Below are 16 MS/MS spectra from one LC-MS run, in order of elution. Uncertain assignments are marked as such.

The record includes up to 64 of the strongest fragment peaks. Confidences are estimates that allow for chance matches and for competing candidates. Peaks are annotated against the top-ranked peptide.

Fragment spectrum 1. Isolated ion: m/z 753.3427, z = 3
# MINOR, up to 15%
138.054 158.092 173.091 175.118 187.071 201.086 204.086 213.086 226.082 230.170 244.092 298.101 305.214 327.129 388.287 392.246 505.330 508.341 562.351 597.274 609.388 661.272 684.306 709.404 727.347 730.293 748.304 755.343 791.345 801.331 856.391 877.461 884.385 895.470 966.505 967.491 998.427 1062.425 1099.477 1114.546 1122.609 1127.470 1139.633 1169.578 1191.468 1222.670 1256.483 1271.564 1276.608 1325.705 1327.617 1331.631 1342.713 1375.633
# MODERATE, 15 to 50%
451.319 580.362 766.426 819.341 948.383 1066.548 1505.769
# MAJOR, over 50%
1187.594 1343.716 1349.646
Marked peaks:
305.214 → whole tag
451.319 → y1
562.351 → y2-H2O
580.362 → y2
597.274 → b5-CH4SO
661.272 → b5
684.306 → b6-CH4SO
709.404 → y3
730.293 → b6-H2O
748.304 → b6
755.343 → b7-CH4SO
766.426 → y4
791.345 → a7
801.331 → b7-H2O
819.341 → b7
877.461 → y5-H2O
884.385 → b8-CH4SO
895.470 → y5
948.383 → b8
966.505 → y6
998.427 → b9-CH4SO
1062.425 → b9
1127.470 → b10-CH4SO
1191.468 → b10
Proposed peptides:
- RM[Oxidation]QNDSAENETAEGEEK[TMTpro] - confident, 99%
Formula: C82[13C]7H145N25[15N]2O39S | Calculated monoisotopic mass: 2257.0089 Da | Bonds covered: 12 of 16 | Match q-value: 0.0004

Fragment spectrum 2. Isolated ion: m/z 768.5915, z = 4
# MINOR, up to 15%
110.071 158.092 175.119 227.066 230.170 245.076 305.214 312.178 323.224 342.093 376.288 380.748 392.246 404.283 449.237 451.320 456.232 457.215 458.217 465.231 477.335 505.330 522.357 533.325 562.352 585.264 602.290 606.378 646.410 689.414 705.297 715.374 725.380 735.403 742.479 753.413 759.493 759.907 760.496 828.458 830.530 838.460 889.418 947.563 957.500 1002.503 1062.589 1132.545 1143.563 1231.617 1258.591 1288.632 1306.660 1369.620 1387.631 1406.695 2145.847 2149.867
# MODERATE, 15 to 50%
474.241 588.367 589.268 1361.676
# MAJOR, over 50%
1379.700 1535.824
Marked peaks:
110.071 → immonium H
158.092 → y1-NH3
175.119 → y1
305.214 → whole tag
312.178 → y2
392.246 → b1
465.231 → y3
477.335 → a2
505.330 → b2
585.264 → y4-NH3
588.367 → b3-H2O
602.290 → y4
606.378 → b3
689.414 → b4-CH4SO
715.374 → y5
735.403 → b4-H2O
753.413 → b4
828.458 → y6
957.500 → y7
1143.563 → y9
1258.591 → y10
1369.620 → y11-H2O
1387.631 → y11
Proposed peptides:
- [TMTpro]-SLTM[Oxidation]VEDNEDDDEDGEELLHH[Oxidation]HR - tentative, 50%
- [TMTpro]-SLTM[Oxidation]VEDNEDDDEDGEELLH[Oxidation]HHR - doubtful, 25%

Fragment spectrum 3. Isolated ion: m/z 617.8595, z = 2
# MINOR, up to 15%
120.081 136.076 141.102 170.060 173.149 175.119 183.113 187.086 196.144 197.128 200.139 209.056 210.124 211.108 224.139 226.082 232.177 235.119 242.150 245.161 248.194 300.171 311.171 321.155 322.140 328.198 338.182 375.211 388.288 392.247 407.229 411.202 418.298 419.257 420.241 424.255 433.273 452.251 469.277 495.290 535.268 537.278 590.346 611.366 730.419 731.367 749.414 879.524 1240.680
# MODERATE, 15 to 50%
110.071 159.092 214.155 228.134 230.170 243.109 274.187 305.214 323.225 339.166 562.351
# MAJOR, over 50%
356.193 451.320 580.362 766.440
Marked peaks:
159.092 → immonium W
200.139 → a2
210.124 → b2-H2O
211.108 → b2-NH3
214.155 → internal QL-CO
228.134 → b2
242.150 → internal QL
243.109 → internal NQ
300.171 → internal LW
305.214 → whole tag
328.198 → a3
338.182 → b3-H2O
339.166 → b3-NH3
356.193 → b3
451.320 → y1
452.251 → b4-NH3
469.277 → b4
495.290 → y5-H2O^2
562.351 → y2-H2O
580.362 → y2
749.414 → y3-NH3
766.440 → y3
879.524 → y4
Proposed peptides:
- LNQLWEK[TMTpro] - confident, 98%
Formula: C51[13C]7H92N12[15N]2O15 | Calculated monoisotopic mass: 1233.7042 Da | Bonds covered: 5 of 6 | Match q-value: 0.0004

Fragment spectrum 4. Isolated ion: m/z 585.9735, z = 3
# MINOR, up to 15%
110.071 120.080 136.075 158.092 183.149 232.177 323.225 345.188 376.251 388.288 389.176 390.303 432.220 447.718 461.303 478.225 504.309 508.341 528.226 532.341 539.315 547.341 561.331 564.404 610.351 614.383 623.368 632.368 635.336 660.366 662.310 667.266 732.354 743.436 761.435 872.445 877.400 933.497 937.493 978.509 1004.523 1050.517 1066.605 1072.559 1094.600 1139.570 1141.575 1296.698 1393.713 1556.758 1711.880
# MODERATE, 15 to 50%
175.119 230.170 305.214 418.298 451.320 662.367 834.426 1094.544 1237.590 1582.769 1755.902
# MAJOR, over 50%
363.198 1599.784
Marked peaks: no assignments
Proposed peptides: unknown

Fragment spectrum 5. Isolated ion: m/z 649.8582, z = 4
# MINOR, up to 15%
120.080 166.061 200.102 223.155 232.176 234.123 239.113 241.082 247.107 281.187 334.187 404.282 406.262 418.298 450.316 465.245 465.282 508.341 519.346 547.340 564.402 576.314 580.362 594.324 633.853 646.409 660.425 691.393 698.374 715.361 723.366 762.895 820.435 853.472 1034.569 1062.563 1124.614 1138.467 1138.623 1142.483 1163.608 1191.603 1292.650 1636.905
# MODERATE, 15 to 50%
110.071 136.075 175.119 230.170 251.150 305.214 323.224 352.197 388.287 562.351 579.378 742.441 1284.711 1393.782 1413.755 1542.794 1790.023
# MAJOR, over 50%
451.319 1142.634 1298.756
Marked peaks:
110.071 → immonium H
136.075 → immonium Y
200.102 → internal AQ
223.155 → a2
239.113 → internal HT
251.150 → b2
305.214 → whole tag
334.187 → b3-H2O
352.197 → b3
451.319 → y1
465.282 → b4
562.351 → y2-NH3
576.314 → b12^3
579.378 → y2
594.324 → b5
633.853 → b8-H2O^2
691.393 → internal EEK[TMTpro]
698.374 → b9-H2O^2
723.366 → b6
742.441 → y3
762.895 → b10-H2O^2
820.435 → internal EEEK[TMTpro]
853.472 → y4-NH3
1284.711 → b8
1413.755 → b9
1542.794 → b10
Proposed peptides:
- LHTLEEEK[TMTpro]EELAQYQK[TMTpro] - confident, 99%
Formula: C103[13C]14H188N24[15N]4O37 | Calculated monoisotopic mass: 2595.4041 Da | Bonds covered: 12 of 15 | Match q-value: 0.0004

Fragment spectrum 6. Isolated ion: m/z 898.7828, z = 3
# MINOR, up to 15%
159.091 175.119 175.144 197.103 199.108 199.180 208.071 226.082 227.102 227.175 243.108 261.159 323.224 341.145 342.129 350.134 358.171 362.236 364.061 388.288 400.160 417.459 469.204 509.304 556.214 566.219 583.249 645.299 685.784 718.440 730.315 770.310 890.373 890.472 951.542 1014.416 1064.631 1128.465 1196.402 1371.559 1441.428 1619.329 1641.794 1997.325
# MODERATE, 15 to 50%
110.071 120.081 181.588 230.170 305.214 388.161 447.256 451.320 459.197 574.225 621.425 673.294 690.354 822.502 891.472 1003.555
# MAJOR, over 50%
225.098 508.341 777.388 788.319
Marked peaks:
110.071 → immonium H
120.081 → immonium F
197.103 → a2
199.108 → internal PE-CO
199.180 → internal LL-CO
225.098 → b2
227.102 → internal PE
227.175 → internal LL
243.108 → internal NQ
261.159 → internal FL
305.214 → whole tag
341.145 → internal PEN
342.129 → internal DPE
350.134 → internal YAD
388.161 → b3
451.320 → y1
459.197 → b4
469.204 → internal PENQ
508.341 → y2
556.214 → b5-H2O
574.225 → b5
583.249 → internal PENQN
621.425 → y3
645.299 → a6
673.294 → b6
685.784 → b12^2
718.440 → y4-NH3
730.315 → internal PENQNF
770.310 → b7-H2O
788.319 → b7
822.502 → y5
951.542 → y6
1014.416 → b9
1064.631 → y7
1128.465 → b10
Proposed peptides:
- SHYADVDPENQNFLLESNLGK[TMTpro] - confident, 99%
Formula: C112[13C]7H181N29[15N]2O40 | Calculated monoisotopic mass: 2693.3258 Da | Bonds covered: 15 of 20 | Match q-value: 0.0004

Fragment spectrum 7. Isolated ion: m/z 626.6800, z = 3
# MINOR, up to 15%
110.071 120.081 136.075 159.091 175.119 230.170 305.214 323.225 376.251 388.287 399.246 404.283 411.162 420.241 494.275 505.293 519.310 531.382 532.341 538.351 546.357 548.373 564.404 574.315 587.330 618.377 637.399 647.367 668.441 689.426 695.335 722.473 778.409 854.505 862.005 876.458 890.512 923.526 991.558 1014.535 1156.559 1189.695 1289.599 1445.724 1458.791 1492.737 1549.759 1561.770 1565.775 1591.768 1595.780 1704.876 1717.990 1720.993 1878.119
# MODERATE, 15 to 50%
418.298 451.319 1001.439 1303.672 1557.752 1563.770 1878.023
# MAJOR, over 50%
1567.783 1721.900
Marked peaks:
305.214 → whole tag
420.241 → b1
451.319 → y1
494.275 → y6^2
519.310 → b2
538.351 → y2
647.367 → b3
722.473 → y4
778.409 → b4
1156.559 → b7
1458.791 → y10
1878.023 → precursor
Proposed peptides:
- [TMTpro]-DVQMLQDAISK[TMTpro] with a sodium ion in place of a proton (+21.982 Da); the site is not settled - tentative, 40%

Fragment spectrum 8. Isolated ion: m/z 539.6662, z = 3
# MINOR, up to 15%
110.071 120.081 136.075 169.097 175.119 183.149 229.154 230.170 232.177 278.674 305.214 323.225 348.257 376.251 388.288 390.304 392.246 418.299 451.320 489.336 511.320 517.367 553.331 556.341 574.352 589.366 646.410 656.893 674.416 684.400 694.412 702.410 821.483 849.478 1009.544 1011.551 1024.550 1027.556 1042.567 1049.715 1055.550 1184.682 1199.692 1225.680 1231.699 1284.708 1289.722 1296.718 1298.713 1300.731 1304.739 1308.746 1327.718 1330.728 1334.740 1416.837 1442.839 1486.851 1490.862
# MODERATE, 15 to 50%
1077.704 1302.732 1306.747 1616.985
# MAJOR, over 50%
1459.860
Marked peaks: no assignments
Proposed peptides: unassigned

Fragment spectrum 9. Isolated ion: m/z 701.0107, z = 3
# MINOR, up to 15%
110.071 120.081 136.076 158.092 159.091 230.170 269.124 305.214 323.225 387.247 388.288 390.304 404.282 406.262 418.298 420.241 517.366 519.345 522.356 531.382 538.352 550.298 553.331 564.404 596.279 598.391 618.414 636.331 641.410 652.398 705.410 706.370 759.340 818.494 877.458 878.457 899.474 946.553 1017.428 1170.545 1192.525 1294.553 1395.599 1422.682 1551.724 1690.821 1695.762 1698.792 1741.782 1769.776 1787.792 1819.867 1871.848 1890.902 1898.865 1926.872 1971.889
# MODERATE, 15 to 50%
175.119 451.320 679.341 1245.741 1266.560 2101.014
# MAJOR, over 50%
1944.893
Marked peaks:
120.081 → immonium F
136.076 → immonium Y
158.092 → y1-NH3
175.119 → y1
305.214 → whole tag
406.262 → b1
550.298 → y4
553.331 → b2
652.398 → b3
679.341 → y5
1170.545 → y9
1422.682 → b9
1551.724 → b10
1695.762 → y13
1698.792 → b11
2101.014 → precursor
Proposed peptides:
- [TMTpro]-TFVQENVYDEFVER with a sodium ion in place of a proton (+21.982 Da); the site is not settled - fairly confident, 90%

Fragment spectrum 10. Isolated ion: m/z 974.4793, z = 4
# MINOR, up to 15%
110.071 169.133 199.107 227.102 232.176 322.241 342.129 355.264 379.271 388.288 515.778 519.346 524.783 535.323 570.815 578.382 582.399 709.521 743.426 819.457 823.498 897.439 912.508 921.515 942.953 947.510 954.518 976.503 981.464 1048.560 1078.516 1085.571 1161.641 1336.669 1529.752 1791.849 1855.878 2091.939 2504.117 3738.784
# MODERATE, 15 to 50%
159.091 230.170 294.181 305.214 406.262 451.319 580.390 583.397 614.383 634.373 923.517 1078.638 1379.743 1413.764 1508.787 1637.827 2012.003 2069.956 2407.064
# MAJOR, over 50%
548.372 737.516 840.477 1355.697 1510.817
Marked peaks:
159.091 → immonium W
294.181 → internal PPV
305.214 → whole tag
342.129 → internal PED
451.319 → y1
535.323 → internal PPVIQ
614.383 → y2
709.521 → a1
737.516 → b1
743.426 → y3
840.477 → y4
954.518 → y5
1078.638 → b4
1379.743 → b6
1508.787 → b7
1637.827 → b8
2012.003 → y14
2091.939 → b12
2407.064 → b14
2504.117 → b15
Proposed peptides:
- [TMTpro]-K[TMTpro]PEDWDEEMDGEWEPPVIQNPEYK[TMTpro] + a sodium ion in place of a proton (+21.982 Da) (site open) - fairly confident, 90%

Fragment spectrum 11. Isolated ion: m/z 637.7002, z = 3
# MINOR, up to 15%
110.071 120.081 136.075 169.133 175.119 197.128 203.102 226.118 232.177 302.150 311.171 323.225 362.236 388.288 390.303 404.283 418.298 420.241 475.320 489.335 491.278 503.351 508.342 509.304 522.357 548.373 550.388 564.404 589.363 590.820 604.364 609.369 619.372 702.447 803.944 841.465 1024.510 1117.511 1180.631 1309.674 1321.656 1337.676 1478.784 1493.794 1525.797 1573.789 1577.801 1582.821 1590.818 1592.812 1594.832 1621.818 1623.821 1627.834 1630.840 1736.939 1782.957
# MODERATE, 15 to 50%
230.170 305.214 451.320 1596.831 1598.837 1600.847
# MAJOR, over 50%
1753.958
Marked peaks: no assignments
Proposed peptides: unknown

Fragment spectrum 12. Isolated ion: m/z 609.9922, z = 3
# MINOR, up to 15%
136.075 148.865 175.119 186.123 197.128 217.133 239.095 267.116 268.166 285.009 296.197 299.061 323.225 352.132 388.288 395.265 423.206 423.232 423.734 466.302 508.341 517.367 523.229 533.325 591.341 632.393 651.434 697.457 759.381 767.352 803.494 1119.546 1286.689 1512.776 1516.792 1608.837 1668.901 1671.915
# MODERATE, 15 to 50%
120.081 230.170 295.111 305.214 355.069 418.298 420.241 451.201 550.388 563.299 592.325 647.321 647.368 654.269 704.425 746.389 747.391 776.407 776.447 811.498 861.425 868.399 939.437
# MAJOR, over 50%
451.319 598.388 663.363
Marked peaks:
175.119 → y1
305.214 → whole tag
523.229 → y4
592.325 → b3
654.269 → y5
663.363 → b4
767.352 → y6
776.447 → b5
868.399 → y7
939.437 → y8
Proposed peptides:
- [TMTpro]-ATDAILATLMSC[Carbamidomethyl]TR - confident, 99%
Formula: C70[13C]7H135N19[15N]2O25S2 | Calculated monoisotopic mass: 1826.9555 Da | Bonds covered: 9 of 13 | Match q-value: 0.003

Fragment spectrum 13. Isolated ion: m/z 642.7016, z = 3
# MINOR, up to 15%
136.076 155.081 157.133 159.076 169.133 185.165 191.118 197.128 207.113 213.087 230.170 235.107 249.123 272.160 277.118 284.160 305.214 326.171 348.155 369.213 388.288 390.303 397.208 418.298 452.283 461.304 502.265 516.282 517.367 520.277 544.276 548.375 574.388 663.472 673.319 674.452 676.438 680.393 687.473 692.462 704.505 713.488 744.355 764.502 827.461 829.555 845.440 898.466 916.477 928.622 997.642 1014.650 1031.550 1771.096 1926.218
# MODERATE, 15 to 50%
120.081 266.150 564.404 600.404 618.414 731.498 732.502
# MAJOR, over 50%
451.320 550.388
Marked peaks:
120.081 → immonium F
159.076 → b2
272.160 → b3
305.214 → whole tag
326.171 → internal PDL
348.155 → internal AFE
397.208 → internal PDLA
451.320 → y1
502.265 → b5-H2O
520.277 → b5
544.276 → internal PDLAF
550.388 → y2
663.472 → y3
673.319 → internal PDLAFE
845.440 → b8
898.466 → b9-H2O
916.477 → b9
Proposed peptides:
- TGLFTPDLAFEAIVK[TMTpro] - confident, 99%
Formula: C85[13C]7H145N17[15N]2O25 | Calculated monoisotopic mass: 1925.0835 Da | Bonds covered: 8 of 14 | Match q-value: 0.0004

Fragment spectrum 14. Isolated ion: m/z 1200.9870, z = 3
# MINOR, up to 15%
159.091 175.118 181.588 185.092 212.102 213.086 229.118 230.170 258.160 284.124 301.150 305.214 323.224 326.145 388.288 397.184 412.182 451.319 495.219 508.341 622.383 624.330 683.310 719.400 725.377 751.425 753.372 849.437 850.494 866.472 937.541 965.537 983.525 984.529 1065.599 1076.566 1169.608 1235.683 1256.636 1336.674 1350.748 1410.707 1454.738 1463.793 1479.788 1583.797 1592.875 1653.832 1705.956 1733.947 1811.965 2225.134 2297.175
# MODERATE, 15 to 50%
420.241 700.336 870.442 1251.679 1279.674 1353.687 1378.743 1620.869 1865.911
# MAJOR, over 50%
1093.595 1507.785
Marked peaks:
305.214 → whole tag
420.241 → b1
451.319 → y1
508.341 → y2
622.383 → y3
624.330 → b3
725.377 → a4
751.425 → y4
753.372 → b4
850.494 → y5
984.529 → b13^2
1811.965 → b11
2297.175 → b16
Proposed peptides:
- [TMTpro]-N[Deamidated]GFEPASLK[TMTpro]EEVGEEAIVELVENGK[TMTpro] - fairly confident, 90%
Formula: C141[13C]21H261N31[15N]6O53 | Calculated monoisotopic mass: 3599.9392 Da | Bonds covered: 11 of 24 | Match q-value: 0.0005

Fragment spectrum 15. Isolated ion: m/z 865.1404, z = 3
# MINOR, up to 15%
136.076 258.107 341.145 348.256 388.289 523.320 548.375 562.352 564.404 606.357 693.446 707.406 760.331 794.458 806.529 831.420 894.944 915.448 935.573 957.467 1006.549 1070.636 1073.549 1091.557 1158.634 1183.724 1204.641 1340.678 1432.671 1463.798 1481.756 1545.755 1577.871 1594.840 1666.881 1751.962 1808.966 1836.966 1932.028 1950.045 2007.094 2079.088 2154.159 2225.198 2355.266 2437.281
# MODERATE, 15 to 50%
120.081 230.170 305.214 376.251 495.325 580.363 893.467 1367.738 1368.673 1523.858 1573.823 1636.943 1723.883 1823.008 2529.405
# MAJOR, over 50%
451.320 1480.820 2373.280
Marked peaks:
120.081 → immonium F
305.214 → whole tag
348.256 → a1
376.251 → b1
451.320 → y1
495.325 → a2
523.320 → b2
562.352 → y2-H2O
580.363 → y2
606.357 → b3-CH4SO
693.446 → y3
707.406 → b4-CH4SO
806.529 → y4
893.467 → b6-CH4SO
935.573 → y5
957.467 → b6
1006.549 → b7-CH4SO
1368.673 → b10-CH4SO
1432.671 → b10
1481.756 → b11-CH4SO
1523.858 → y10
1545.755 → b11
1594.840 → b12-CH4SO
1636.943 → y11
1723.883 → b13-CH4SO
1751.962 → y12
1823.008 → y13
1836.966 → b14-CH4SO
1950.045 → b15-CH4SO
2007.094 → y15-CH4SO
2079.088 → b16-CH4SO
2154.159 → y16-CH4SO
Proposed peptides:
- [TMTpro]-AFM[Oxidation]TADLPNELIELLEK[TMTpro] plus a sodium ion in place of a proton (+21.982 Da), site not determined - fairly confident, 90%

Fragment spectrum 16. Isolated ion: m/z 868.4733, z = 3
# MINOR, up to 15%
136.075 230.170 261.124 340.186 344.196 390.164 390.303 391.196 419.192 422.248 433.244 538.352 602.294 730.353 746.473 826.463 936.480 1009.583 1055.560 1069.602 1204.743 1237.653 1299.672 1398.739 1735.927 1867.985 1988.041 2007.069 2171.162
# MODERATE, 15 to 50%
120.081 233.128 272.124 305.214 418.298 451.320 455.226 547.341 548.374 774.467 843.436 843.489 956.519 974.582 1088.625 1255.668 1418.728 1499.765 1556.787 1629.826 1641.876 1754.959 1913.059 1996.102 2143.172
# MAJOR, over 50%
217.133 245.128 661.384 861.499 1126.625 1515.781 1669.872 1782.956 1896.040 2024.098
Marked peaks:
120.081 → immonium F
136.075 → immonium Y
217.133 → internal FP-CO
233.128 → internal PY-CO
245.128 → internal FP
261.124 → internal PY
305.214 → whole tag
344.196 → internal PFV
390.303 → a1
418.298 → b1
433.244 → y4
547.341 → b2
661.384 → b3
746.473 → a4
774.467 → b4
843.489 → b5-H2O
861.499 → b5
974.582 → b6
1088.625 → b7
1237.653 → y11-H2O
1255.668 → y11
1418.728 → y12
1499.765 → b10
1515.781 → y13
1556.787 → b11
1629.826 → y14
1641.876 → a12
1669.872 → b12
1754.959 → a13
1782.956 → b13
1896.040 → b14
1996.102 → a15
2007.069 → b15-NH3
2024.098 → b15
2143.172 → a16
2171.162 → b16
Proposed peptides:
- [TMTpro]-LENLSLNPYEGLLLQFPFVA plus a sodium ion in place of a proton (+21.982 Da), site not determined - fairly confident, 90%

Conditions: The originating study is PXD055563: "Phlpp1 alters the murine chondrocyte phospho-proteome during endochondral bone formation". The sample was taken from Mus musculus. The sample: material: chondrocytes; extract: total protein (unenriched); fraction: 06. Protease: trypsin. Instrument | Orbitrap Fusion Lumos.